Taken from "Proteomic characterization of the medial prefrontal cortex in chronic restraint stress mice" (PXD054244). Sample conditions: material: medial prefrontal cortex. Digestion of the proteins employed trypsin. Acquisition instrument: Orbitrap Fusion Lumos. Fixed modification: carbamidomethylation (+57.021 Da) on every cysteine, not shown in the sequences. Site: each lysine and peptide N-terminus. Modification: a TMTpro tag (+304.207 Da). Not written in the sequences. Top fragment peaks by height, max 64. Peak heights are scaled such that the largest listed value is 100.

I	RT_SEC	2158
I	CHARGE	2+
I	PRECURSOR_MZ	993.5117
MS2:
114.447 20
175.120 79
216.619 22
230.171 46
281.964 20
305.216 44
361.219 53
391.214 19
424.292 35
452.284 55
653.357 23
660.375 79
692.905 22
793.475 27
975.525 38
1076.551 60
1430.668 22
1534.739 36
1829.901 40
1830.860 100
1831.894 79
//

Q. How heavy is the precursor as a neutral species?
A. Using (m/z − 1.00728) × 2, the mass is 1985.009 Da.

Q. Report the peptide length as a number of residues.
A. Number of residues: 15.

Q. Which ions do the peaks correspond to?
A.
m/z 175.12: y1
m/z 361.22: y3
m/z 660.38: y6
m/z 975.53: y9
m/z 1076.55: y10
m/z 1534.74: y14
m/z 452.28: b1
m/z 653.36: b3
m/z 1430.67: y13-17
m/z 424.29: a1
m/z 305.22: cleaved tag

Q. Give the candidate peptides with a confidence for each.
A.
- FSNQETSVEIGESVR [0.99]